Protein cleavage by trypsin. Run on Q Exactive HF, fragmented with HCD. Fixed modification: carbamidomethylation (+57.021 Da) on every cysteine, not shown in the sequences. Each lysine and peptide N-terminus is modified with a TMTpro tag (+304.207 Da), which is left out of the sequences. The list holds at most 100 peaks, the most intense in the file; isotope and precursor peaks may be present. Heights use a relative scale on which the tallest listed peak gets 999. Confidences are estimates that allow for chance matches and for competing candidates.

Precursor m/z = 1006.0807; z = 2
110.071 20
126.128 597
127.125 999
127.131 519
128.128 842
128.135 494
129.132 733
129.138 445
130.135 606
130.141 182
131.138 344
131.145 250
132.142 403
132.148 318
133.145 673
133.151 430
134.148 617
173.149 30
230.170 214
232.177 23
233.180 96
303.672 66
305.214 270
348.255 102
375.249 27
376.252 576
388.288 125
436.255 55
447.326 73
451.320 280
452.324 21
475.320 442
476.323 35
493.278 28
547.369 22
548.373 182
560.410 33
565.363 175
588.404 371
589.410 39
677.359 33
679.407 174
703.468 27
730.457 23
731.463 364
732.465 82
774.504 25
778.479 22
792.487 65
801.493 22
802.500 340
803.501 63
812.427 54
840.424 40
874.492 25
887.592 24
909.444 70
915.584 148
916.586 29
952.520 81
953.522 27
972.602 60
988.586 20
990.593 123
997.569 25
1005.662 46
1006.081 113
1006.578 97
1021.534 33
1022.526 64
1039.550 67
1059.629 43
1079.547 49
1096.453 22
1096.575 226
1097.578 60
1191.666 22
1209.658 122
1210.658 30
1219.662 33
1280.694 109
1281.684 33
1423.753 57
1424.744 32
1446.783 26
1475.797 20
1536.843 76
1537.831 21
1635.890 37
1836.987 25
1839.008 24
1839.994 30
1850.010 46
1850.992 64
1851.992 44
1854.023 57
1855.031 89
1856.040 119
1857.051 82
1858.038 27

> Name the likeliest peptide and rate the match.
AVLE(me)ALGSCLNNK (prob. 90%)

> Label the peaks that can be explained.
451.320 [y1] | 565.363 [y2] | 679.407 [y3] | 792.487 [y4] | 952.520 [y5] | 1039.550 [y6] | 1096.575 [y7] | 1209.658 [y8] | 1280.694 [y9] | 1423.753 [y10] | 1536.843 [y11] | 376.252 [b1] | 475.320 [b2] | 588.404 [b3] | 731.463 [b4] | 802.500 [b5] | 915.584 [b6] | 972.602 [b7] | 1059.629 [b8] | 1219.662 [b9] | 1446.783 [b11] | 1021.534 [y6-H2O] | 1022.526 [y6-NH3] | 1079.547 [y7-NH3] | 348.255 [a1] | 447.326 [a2] | 560.410 [a3] | 703.468 [a4] | 774.504 [a5] | 887.592 [a6] | 1191.666 [a9] | 997.569 [precursor-NH3++] | 1006.081 [precursor++] | 305.214 [intact tag] | 126.128 [reporter] | 127.125 [reporter] | 127.131 [reporter] | 128.128 [reporter] | 128.135 [reporter] | 129.132 [reporter] | 129.138 [reporter] | 130.135 [reporter] | 130.141 [reporter] | 131.138 [reporter] | 131.145 [reporter] | 132.142 [reporter] | 132.148 [reporter] | 133.145 [reporter] | 133.151 [reporter] | 134.148 [reporter] | 452.324 [y1 isotope] | 476.323 [b2 isotope] | 589.410 [b3 isotope] | 732.465 [b4 isotope] | 803.501 [b5 isotope] | 916.586 [b6 isotope] | 953.522 [y5 isotope] | 1006.578 [precursor++ isotope] | 1097.578 [y7 isotope] | 1210.658 [y8 isotope]